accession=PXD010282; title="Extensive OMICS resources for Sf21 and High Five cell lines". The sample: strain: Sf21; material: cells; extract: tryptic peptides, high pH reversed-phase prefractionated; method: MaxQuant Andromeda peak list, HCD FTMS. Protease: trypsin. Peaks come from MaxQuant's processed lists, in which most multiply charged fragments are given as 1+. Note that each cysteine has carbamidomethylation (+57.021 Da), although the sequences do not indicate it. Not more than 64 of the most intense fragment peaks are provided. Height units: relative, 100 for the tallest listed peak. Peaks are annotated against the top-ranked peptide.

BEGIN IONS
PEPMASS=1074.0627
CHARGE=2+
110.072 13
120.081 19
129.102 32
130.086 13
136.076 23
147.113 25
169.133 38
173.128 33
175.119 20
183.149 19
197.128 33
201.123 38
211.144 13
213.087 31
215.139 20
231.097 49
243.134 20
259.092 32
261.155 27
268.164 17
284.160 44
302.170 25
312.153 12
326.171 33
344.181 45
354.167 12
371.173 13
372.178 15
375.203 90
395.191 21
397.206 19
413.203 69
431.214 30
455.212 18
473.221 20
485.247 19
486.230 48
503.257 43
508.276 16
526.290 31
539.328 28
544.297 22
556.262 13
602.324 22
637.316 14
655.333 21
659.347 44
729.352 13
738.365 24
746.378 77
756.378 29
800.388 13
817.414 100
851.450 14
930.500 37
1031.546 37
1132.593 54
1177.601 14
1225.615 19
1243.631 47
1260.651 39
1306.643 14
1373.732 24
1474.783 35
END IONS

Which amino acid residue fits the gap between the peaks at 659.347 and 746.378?
A difference of 87.031 is observed; it matches serine (S), residue mass 87.032.

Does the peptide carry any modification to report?
Negative.

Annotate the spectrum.
y1 +K 147.113
y2 +N 261.155
y4 +QN 503.257
y5 +V 602.324
y6 +G 659.347
y7 +S 746.378
y8 +A 817.414
y9 +I 930.500
y10 +T 1031.546
y11 +T 1132.593
y12 +Q 1260.651
y13 +L 1373.732
y14 +T 1474.783
b2 +SL 201.123
b3 +T 302.170
b4 +E 431.214
b5 +L 544.297
y1-H2O 129.102
y1-NH3 130.086
y4-H2O 485.247
y4-NH3 486.230
y7-NH3 729.352
y8-NH3 800.388
y12-NH3 1243.631
b3-H2O 284.160
b4-H2O 413.203
b5-H2O 526.290
b6-H2O 655.333
b7-H2O 756.378
a2 173.128
internal LT-H2O 197.128
internal TE-H2O 213.087
internal LT 215.139
internal TE 231.097
internal EL 243.134
internal LTE-H2O 326.171
internal LTE 344.181
internal ELE-H2O 354.167
internal ELE 372.178
internal TELE 473.221

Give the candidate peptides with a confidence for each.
{"SLTELETLQTTIASGVQNNK": 0.99}